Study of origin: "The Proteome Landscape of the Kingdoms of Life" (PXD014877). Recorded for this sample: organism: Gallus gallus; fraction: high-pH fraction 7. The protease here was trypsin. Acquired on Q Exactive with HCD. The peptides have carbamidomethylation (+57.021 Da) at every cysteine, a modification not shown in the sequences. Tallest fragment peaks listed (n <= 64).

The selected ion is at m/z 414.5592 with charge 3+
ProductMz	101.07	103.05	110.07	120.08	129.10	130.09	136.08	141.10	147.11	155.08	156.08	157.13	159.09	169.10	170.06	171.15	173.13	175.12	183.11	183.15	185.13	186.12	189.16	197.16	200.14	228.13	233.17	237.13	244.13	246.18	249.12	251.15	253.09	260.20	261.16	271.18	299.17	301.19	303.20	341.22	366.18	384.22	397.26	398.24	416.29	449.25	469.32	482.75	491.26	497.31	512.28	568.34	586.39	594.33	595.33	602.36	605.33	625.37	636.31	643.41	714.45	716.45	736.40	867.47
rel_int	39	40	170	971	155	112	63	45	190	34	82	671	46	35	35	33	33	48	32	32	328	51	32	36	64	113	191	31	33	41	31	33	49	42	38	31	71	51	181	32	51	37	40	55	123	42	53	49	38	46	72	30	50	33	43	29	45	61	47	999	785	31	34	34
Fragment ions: 147.11 = y1 +K, 260.20 = y2 +L, 397.26 = y3 +H, 512.28 = y4 +D, 625.37 = y5 +L, 867.47 = y7 +NQ, 491.26 = y8(2+) +N, 261.16 = b2 +FL, 129.10 = y1-H2O, 130.09 = y1-NH3, 736.40 = y6-NH3, 482.75 = y8-NH3(2+), 233.17 = a2, 366.18 = internal LDH, 101.07 = Imm-Q, 110.07 = Imm-H, 120.08 = Imm-F
Suggested sequence: FLNNQLDHLK, 0.99
Mods: none; Chemical formula: C56H88N16O16; Theoretical neutral mass: 1240.6564 Da; Error: -0.5 ppm; Intensity explained: 32%; Protein match: Activating signal cointegrator 1 complex subunit 3 (ascc3, F1NTD6); Taxon: Gallus gallus; Residues the ladder does not order: F1-L2, N4-Q5